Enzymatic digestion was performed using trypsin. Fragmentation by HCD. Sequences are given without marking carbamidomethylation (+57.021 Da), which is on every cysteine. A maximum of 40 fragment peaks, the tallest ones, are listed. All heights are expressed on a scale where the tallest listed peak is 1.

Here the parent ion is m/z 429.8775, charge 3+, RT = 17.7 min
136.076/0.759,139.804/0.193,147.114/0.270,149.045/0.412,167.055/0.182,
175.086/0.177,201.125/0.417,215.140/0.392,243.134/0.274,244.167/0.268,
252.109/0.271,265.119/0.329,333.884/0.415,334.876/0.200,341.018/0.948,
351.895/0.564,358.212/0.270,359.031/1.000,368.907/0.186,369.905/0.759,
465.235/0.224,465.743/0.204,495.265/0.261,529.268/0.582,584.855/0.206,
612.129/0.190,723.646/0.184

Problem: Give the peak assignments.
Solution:
y1+	147.114
y2+	244.167
y3+	358.212
y4+	495.265
b2+	243.134
a2+	215.140
Imm-Y	136.076

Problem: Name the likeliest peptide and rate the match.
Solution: LEYNCIHNPK
Assignment confidence: 0.98

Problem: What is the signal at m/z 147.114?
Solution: Peak m/z 147.114 -> y1+: the last residue (K), charge 1+.

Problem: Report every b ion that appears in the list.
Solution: b2.